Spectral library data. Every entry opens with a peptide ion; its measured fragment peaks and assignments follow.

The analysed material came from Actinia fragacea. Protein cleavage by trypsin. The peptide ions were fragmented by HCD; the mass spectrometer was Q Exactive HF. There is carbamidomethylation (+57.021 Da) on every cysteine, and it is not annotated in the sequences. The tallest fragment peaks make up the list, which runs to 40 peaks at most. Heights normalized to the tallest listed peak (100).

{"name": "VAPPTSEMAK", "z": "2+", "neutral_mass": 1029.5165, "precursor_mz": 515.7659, "mzs": [101.0714, 102.0554, 110.0717, 115.0870, 120.0812, 129.1025, 130.0866, 133.0432, 136.0759, 141.1024, 143.0817, 143.1181, 147.1129, 159.0767, 159.0919, 169.0972, 171.1130, 175.1192, 187.1443, 197.1286, 201.1234, 215.1393, 218.1499, 226.1186, 235.0824, 252.1091, 256.1657, 288.2026, 382.1863, 430.7127, 477.2407, 646.3141, 666.3132, 667.3432, 714.3062, 714.3657, 759.3978, 763.3643, 780.4222, 860.4184], "intensities": [8, 14, 19, 8, 10, 67, 17, 28, 21, 11, 9, 18, 36, 9, 15, 7, 15, 31, 7, 8, 10, 8, 7, 7, 7, 9, 9, 9, 28, 100, 7, 8, 10, 9, 7, 32, 7, 49, 11, 19], "annotation": ["", "Imm-E", "", "", "", "y_1-H2O", "y_1-NH3", "", "", "int(AP-CO)", "", "a_2", "y_1", "", "", "int(AP)", "b_2", "", "", "", "y_2-NH3", "", "y_2", "", "", "", "", "", "y_7++", "y_8++", "", "", "y_6", "", "", "", "", "y_7", "", "y_8"]}
Certainty: very strong

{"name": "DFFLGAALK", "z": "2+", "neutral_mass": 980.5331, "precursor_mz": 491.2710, "mzs": [102.0547, 110.0711, 120.0754, 120.0804, 129.1016, 130.0857, 136.0611, 136.0751, 141.1014, 147.1120, 156.1011, 175.0856, 183.1118, 200.1018, 201.1223, 210.1007, 210.1129, 217.0961, 233.1638, 235.0927, 235.1065, 242.1490, 245.0909, 260.1956, 261.1581, 263.1010, 263.1380, 285.1904, 291.1329, 313.1852, 318.1796, 331.2326, 348.1527, 360.1525, 432.2588, 459.2895, 460.2531, 572.3730, 577.3659, 719.4404], "intensities": [4, 5, 4, 94, 10, 8, 4, 8, 4, 16, 4, 8, 5, 9, 37, 7, 6, 8, 7, 4, 100, 4, 3, 12, 4, 30, 4, 4, 4, 10, 10, 7, 4, 5, 5, 27, 7, 17, 11, 29], "annotation": ["", "", "", "Imm-F", "y_1-H2O", "y_1-NH3", "", "", "", "y_1", "", "", "", "int(GAA)", "", "", "", "", "int(FL-CO)", "", "a_2", "int(LGA)", "b_2-H2O", "y_2", "int(FL)", "b_2", "", "", "", "int(LGAA)", "int(FLG)", "y_3", "", "", "", "y_5", "", "y_6", "", "y_7"]}
Certainty: very strong

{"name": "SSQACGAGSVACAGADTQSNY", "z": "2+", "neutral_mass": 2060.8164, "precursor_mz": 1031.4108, "mzs": [101.0708, 126.0545, 136.0752, 138.0543, 141.1014, 168.0649, 186.1229, 202.0814, 204.0856, 230.1124, 232.0739, 279.0961, 289.0950, 296.1222, 303.1284, 303.7864, 327.1282, 345.1383, 360.1325, 374.1653, 383.1543, 475.1570, 493.2017, 511.2104, 534.1947, 544.2336, 585.2395, 662.2510, 719.2717, 788.2899, 837.3315, 838.3193, 869.3483, 887.3563, 926.3732, 958.3960, 967.4988, 976.4027, 1086.4072, 1157.4408], "intensities": [64, 78, 31, 26, 19, 24, 56, 72, 29, 35, 22, 24, 38, 33, 26, 25, 21, 31, 19, 57, 34, 24, 24, 29, 28, 21, 19, 38, 35, 24, 19, 23, 23, 40, 35, 29, 100, 20, 23, 25], "annotation": ["Imm-Q", "", "Imm-Y", "", "", "", "", "int(SN)", "", "int(TQ)", "int(AC)", "y_2-NH3", "int(ACG)", "y_2", "b_3", "", "int(DTQ-H2O)", "int(DTQ)", "int(QAC)", "b_4", "y_3", "", "y_4-H2O", "y_4", "b_5", "", "", "b_7", "b_8", "b_9-H2O", "y_8-H2O", "y_8-NH3", "", "b_10-H2O", "y_9", "b_11-H2O", "", "b_11", "y_10", "y_11"]}
Certainty: very strong

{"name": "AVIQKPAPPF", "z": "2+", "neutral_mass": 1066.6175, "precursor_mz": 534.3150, "mzs": [101.0708, 102.0548, 110.0711, 120.0652, 120.0804, 129.1018, 130.0857, 131.1174, 136.0751, 143.1172, 147.1120, 156.0760, 169.0964, 171.1119, 185.1640, 201.1224, 215.1381, 229.1170, 240.1326, 242.1487, 263.1377, 274.1170, 284.1954, 297.1904, 318.1956, 360.1896, 394.2433, 408.2202, 449.2608, 468.2901, 528.2790, 538.3315, 635.3841, 637.4001, 656.3726, 708.4343, 766.4211, 767.4037, 784.4304, 897.5137], "intensities": [7, 5, 6, 5, 8, 18, 7, 6, 14, 74, 14, 6, 7, 47, 5, 6, 9, 6, 6, 21, 46, 5, 8, 8, 8, 100, 8, 6, 5, 5, 16, 12, 11, 6, 27, 12, 6, 13, 17, 20], "annotation": ["Imm-Q", "", "", "", "Imm-F", "", "", "", "", "a_2", "", "", "int(PA)", "b_2", "", "", "", "", "", "int(IQ)", "y_2", "", "b_3", "int(KPA)", "", "y_3", "b_4-H2O", "", "y_8++", "", "y_5", "", "", "b_6", "y_6", "b_7", "", "y_7-NH3", "y_7", "y_8"]}
Certainty: very strong

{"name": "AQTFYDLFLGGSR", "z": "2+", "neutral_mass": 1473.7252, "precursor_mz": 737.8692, "mzs": [120.0805, 136.0749, 147.1120, 159.0759, 159.0909, 166.0490, 175.1183, 183.0756, 199.1067, 200.1021, 201.1218, 221.1276, 227.1016, 249.1220, 283.1386, 284.1224, 301.1491, 319.1705, 340.1851, 376.1917, 413.1625, 423.2218, 430.2066, 439.2527, 489.2747, 526.2465, 623.3369, 636.3430, 644.8567, 734.3683, 749.4262, 751.3958, 850.4617, 864.4524, 949.5290, 1027.5145, 1062.6146, 1174.5835, 1191.6533, 1275.6309], "intensities": [15, 11, 11, 15, 9, 10, 8, 36, 21, 65, 8, 21, 76, 10, 27, 12, 23, 8, 28, 41, 15, 19, 8, 14, 29, 8, 15, 40, 16, 8, 52, 17, 41, 67, 47, 100, 31, 64, 16, 92], "annotation": ["Imm-F", "Imm-Y", "", "", "", "", "y_1", "b_2-NH3", "", "b_2", "", "int(TF-CO)", "", "int(TF)", "b_3-H2O", "b_3-NH3", "b_3", "y_3", "", "y_4", "", "", "b_4-H2O", "", "y_5", "", "", "y_6", "", "", "y_7", "", "", "y_8", "", "y_9", "", "y_10", "", "y_11"]}
Certainty: very strong